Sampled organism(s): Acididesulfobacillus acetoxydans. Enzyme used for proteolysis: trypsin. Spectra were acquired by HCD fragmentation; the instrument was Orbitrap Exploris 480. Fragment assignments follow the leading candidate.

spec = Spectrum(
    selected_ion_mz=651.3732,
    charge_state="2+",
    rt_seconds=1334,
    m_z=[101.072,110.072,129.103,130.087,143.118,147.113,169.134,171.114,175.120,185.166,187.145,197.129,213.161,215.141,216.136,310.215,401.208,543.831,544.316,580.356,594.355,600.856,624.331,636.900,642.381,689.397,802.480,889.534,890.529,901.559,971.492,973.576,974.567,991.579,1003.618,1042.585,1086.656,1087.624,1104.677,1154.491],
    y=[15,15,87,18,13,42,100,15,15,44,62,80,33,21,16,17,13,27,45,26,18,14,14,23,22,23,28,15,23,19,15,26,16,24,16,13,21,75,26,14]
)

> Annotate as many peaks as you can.
129.103 y1-H2O, 130.087 y1-NH3, 143.118 int(LG-CO), 147.113 y1, 171.114 int(LG), 185.166 int(VL-CO), 187.145 a2, 197.129 b2-H2O, 213.161 int(VL), 215.141 b2, 401.208 b4, 544.316 y10^2+, 600.856 y11^2+, 642.381 prec-H2O^2+, 689.397 y6, 802.480 y7, 901.559 y8, 1087.624 y10

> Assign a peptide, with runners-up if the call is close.
TLGEVLSREGIK [90%]

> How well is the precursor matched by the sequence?
Theoretical m/z = 651.3748, thus error = -2.5 ppm.

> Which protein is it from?
2,3-bisphosphoglycerate-independent phosphoglycerate mutase (gpmI, A0A8S0X310), residues 327 to 338.